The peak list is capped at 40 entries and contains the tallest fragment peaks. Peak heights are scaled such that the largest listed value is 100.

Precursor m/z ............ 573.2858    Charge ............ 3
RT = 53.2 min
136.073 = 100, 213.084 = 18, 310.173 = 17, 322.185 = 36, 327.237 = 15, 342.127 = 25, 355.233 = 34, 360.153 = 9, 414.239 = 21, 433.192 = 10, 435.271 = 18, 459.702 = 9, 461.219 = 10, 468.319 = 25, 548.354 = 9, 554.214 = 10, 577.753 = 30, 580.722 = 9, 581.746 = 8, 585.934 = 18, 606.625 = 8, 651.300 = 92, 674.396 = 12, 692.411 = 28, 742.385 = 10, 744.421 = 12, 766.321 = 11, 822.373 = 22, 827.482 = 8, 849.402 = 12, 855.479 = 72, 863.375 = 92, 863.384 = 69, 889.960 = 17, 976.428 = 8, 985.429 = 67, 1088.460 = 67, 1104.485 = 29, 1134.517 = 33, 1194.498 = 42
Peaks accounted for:
310.17 → y2 +YK
651.30 → y5 +PED
766.32 → y6 +D
863.38 → y7 +P
322.19 → b3 +IAH
435.27 → b4 +L
548.35 → b5 +I
692.41 → b7 +SG
855.48 → b8 +Y
674.40 → b7-H2O
213.08 → PD internal
342.13 → DPE internal
136.07 → immonium Y
Best candidate: IAHLISGYPDPEDYK
Confidence: very strong
PTMs: none; Monoisotopic mass: 1716.8359 Da; Intensity explained: 46%; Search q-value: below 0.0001; Residues whose order the peaks leave open: I1-H3, S6-G7, P11-D13, Y14-K15

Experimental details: The origin of the sample is Cuniculiplasma divulgatum. Recorded for this sample: strain: S5 (JCM 30642T); material: cells; medium: modified DSMZ medium 88. Enzyme: trypsin.